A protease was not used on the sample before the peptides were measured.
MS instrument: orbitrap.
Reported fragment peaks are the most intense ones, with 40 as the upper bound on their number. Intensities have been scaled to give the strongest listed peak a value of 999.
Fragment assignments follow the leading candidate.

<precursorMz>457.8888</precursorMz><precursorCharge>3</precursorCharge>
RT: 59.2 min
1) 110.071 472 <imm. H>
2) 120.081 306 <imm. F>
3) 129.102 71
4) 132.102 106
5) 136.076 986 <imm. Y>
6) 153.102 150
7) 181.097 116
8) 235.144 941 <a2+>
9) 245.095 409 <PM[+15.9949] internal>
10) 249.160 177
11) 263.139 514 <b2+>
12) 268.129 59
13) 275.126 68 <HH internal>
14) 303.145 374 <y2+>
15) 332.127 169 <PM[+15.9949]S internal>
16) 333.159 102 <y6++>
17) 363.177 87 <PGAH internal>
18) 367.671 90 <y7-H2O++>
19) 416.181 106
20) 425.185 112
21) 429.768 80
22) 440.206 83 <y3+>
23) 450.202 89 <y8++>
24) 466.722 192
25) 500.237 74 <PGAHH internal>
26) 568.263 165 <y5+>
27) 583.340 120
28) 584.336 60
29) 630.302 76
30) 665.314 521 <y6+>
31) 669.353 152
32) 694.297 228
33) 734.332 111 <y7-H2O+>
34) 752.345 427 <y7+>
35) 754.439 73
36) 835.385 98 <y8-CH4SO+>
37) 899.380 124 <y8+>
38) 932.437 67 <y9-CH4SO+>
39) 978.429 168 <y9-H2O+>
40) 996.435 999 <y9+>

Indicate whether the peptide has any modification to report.
Yes, oxidation on M5.

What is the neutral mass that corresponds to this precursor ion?
Taking the proton mass 1.00728 off the m/z and then multiplying by 3 gives 1370.645 Da.

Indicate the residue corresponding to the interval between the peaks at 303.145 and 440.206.
Observed difference: 137.061. Matching residue: histidine (H). Residue mass: 137.059.

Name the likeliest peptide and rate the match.
1. VYIPM[+15.9949]SPGAHHF 0.99

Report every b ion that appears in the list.
b2.